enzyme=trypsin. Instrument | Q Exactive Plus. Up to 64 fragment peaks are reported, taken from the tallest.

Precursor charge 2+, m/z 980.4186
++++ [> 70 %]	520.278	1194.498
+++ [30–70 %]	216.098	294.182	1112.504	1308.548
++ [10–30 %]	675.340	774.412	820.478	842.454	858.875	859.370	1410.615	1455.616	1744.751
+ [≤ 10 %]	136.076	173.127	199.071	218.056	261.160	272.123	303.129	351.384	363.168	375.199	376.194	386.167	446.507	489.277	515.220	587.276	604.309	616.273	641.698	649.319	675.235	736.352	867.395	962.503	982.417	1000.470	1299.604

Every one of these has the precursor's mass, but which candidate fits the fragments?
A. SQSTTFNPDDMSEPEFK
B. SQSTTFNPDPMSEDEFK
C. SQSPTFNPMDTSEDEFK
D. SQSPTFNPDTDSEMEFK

A
The b and y ions that match come to 12 for A, 8 for B, 4 for C and 4 for D.

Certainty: 0.99
Identified fragments: 1194.498 -> y_10 | 520.278 -> y_4 | 216.098 -> b_2 | 1308.548 -> y_11 | 294.182 -> y_2 | 1455.616 -> y_12 | 1744.751 -> y_15 | 303.129 -> b_3 | 736.352 -> y_6 | 675.235 -> int. PDDMSE | 649.319 -> y_5 | 386.167 -> b_4-H2O | 982.417 -> y_8 | 199.071 -> b_2-NH3 | 867.395 -> y_7 | 363.168 -> int. TFN